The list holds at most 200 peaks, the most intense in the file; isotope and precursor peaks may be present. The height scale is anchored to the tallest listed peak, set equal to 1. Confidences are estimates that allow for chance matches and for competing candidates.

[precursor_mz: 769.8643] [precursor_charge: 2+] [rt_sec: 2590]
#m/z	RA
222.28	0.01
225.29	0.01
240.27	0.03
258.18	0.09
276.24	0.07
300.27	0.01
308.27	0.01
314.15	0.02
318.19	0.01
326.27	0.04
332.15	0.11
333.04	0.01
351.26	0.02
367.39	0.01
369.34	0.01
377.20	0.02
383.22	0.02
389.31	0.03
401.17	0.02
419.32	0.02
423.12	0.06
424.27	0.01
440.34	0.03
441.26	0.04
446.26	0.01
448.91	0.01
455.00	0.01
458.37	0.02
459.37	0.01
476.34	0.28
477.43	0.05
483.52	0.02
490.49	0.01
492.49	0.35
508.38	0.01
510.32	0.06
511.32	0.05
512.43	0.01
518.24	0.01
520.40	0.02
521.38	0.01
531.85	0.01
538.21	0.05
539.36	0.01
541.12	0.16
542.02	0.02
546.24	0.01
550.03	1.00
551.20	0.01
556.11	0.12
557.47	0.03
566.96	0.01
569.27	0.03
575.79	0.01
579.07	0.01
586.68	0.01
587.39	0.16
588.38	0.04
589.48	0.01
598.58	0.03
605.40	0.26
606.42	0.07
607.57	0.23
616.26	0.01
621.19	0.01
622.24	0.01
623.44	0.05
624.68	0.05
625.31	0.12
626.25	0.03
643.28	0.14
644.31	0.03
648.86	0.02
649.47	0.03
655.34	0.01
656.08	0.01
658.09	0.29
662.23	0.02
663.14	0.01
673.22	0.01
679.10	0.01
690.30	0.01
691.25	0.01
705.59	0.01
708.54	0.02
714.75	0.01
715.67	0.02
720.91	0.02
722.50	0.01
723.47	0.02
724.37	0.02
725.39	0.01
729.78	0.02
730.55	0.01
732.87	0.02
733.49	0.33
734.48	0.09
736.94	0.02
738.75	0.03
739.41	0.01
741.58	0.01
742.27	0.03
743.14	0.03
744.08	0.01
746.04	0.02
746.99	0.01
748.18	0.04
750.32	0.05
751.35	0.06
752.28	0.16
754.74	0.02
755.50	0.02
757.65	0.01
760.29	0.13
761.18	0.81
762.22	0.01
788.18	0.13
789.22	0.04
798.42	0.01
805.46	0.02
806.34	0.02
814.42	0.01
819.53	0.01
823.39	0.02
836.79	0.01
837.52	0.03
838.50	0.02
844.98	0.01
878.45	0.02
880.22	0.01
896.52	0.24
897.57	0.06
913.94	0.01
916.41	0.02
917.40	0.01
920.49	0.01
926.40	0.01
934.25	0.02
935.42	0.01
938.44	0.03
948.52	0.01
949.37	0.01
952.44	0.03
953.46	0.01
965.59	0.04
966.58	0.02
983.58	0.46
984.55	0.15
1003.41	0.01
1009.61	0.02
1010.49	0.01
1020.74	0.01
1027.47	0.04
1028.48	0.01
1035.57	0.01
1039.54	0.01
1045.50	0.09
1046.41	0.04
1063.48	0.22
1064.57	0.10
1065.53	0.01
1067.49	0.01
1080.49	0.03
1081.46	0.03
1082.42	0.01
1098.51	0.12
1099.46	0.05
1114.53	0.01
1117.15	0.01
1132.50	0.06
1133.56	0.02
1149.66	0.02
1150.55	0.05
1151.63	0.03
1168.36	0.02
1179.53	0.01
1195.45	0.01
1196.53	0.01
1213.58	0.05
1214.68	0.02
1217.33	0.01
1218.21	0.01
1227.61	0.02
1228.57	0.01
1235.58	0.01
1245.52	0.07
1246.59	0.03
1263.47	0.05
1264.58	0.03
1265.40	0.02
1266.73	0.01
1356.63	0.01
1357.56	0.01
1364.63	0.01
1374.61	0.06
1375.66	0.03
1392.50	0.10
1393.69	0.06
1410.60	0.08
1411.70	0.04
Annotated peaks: 276.24 (y2 +EK), 389.31 (y3 +I), 476.34 (y4 +S), 605.40 (y5 +E), 733.49 (y6 +K), 896.52 (y7 +Y), 983.58 (y8 +S), 492.49 (y8^2+), 1098.51 (y9 +D), 550.03 (y9^2+), 1213.58 (y10 +D), 607.57 (y10^2+), 658.09 (y11^2+ +T), 326.27 (b3 +[Gln->pyro-Glu]-QLT), 441.26 (b4 +D), 556.11 (b5 +D), 643.28 (b6 +S), 1063.48 (b9 +YKE), 1150.55 (b10 +S), 258.18 (y2-H2O), 458.37 (y4-H2O), 587.39 (y5-H2O), 965.59 (y8-H2O), 1080.49 (y9-H2O), 423.12 (b4-H2O), 538.21 (b5-H2O), 625.31 (b6-H2O), 916.41 (b8-H2O), 1045.50 (b9-H2O), 1132.50 (b10-H2O), 1245.52 (b11-H2O), 1374.61 (b12-H2O), 761.18 (precursor-H2O^2+), 477.43 (y4 isotope), 539.36 (b5-H2O isotope), 606.42 (y5 isotope), 644.31 (b6 isotope), 734.48 (y6 isotope), 897.57 (y7 isotope), 984.55 (y8 isotope), 1064.57 (b9 isotope), 1099.46 (y9 isotope), 1133.56 (b10-H2O isotope), 1151.63 (b10 isotope), 1214.68 (y10 isotope)
Best hit: [Gln->pyro-Glu]-QLTDDSYKESIEK (near certain)
Molecular formula: C66H103N15O27
Calculated monoisotopic mass: 1537.7148 Da
Precursor error: -0.5 ppm
Share of listed intensity explained: 65%
Cleavages seen: 10 of 12
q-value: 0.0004
Residues the ladder does not order: Q1-L2, E12-K13

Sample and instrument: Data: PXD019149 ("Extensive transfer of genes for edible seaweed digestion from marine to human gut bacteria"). Sampled organism(s): Bacteroides thetaiotaomicron. Sample conditions: strain: 3731. Digested with trypsin. The instrument was LTQ Orbitrap Classic, and the fragmentation method was CID. Fragment m/z values are accurate only to about 0.5.